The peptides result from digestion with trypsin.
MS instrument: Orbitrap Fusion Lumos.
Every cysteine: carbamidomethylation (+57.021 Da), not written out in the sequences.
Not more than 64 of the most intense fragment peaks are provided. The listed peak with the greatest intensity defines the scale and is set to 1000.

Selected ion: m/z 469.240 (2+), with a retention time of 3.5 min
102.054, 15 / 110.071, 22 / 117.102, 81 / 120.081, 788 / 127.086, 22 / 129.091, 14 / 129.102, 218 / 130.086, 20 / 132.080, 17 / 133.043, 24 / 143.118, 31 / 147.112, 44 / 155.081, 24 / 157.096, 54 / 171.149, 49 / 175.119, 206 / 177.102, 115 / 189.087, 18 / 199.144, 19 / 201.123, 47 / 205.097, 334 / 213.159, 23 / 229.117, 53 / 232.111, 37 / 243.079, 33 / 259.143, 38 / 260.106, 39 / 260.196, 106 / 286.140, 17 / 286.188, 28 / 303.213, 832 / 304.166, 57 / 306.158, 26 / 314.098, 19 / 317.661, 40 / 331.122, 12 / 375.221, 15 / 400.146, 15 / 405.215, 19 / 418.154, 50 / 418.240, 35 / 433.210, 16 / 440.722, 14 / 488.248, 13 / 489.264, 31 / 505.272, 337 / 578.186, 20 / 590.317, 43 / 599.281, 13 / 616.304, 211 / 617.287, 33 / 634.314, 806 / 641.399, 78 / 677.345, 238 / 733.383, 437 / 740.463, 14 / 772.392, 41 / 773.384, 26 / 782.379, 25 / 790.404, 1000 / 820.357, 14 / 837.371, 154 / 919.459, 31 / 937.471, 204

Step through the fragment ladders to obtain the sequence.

A precursor at m/z 469.240 with charge 2+ means a neutral mass of 936.465 Da.

y-ion series, C-terminus onward, starting at 19.018 (water plus a proton):
y1 175.119: +156.101 = R
y2 303.213: +128.094 = K
y3 418.240: +115.027 = D
y4 505.272: +87.032 = S
y5 634.314: +129.042 = E
y6 733.383: +99.069 = V
y7 790.404: +57.021 = G
Delta mass, final y ion to intact peptide (MH+): 147.07 = F

For the b series, read from the N-terminus and start from a proton (1.007):
b2 205.097: +204.090 = a mass that would fit F + G
b3 304.166: +99.069 = V
b4 433.210: +129.044 = E

The peptide FGVESDKR is the match, with a theoretical mass of 936.466 Da.

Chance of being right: 0.99
Interpreted peaks: 102.054 (Imm-E), 120.081 (Imm-F), 129.102 (int. GV-CO), 157.096 (int. GV), 175.119 (y1), 177.102 (a2), 201.123 (int. VE-CO), 205.097 (b2), 229.117 (int. VE), 286.140 (int. GVE), 286.188 (y2-NH3), 303.213 (y2), 304.166 (b3), 317.661 (y5^2+), 405.215 (a4), 418.240 (y3), 433.210 (b4), 488.248 (y4-NH3), 505.272 (y4), 616.304 (y5-H2O), 617.287 (y5-NH3), 634.314 (y5), 733.383 (y6), 772.392 (y7-H2O), 773.384 (y7-NH3), 790.404 (y7), 937.471 (prec)